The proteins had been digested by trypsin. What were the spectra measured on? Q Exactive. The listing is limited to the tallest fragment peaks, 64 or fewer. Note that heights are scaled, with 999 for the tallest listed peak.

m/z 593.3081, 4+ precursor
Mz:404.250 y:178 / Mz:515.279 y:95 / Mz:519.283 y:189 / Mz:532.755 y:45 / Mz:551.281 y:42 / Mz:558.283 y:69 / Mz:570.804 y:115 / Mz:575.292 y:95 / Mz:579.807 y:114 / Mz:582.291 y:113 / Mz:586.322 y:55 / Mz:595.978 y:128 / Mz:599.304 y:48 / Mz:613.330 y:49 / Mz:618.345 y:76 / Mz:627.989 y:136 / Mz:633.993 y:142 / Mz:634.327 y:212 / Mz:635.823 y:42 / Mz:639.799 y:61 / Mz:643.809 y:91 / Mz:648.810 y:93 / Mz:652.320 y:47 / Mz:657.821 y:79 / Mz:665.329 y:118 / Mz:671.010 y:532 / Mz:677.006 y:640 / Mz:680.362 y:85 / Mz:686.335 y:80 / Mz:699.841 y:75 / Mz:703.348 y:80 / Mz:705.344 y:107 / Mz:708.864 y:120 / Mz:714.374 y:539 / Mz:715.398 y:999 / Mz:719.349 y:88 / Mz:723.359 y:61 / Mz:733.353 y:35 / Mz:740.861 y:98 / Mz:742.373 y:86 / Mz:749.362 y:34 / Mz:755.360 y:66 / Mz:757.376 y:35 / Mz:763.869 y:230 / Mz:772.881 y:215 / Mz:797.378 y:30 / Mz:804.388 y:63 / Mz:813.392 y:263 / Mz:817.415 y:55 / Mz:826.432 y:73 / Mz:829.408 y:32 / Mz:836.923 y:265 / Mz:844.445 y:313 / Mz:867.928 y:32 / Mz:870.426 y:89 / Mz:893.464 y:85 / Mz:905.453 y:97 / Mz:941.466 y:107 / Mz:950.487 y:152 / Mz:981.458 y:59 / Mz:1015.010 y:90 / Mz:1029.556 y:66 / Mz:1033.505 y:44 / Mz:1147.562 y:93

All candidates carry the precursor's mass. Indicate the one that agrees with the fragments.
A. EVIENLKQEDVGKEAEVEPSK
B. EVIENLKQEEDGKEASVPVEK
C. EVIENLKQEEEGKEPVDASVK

The answer is C. How many b and y ions does each candidate match? 9 for A, 10 for B and 17 for C.

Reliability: confident, 99%
Assigned peaks:
404.250,y4
515.279,y10++
558.283,y15+++
570.804,y11-H2O++
579.807,y11++
595.978,y16+++
618.345,y6
633.993,y17+++
634.327,y17+++ iso1
677.006,y18+++
680.362,b6-H2O
699.841,b12++
715.398,y7
763.869,y14-H2O++
772.881,y14++
826.432,y8-H2O
836.923,y15++
844.445,y8
867.928,b15-H2O++
893.464,y16++
950.487,y17++
1015.010,y18++
1029.556,y10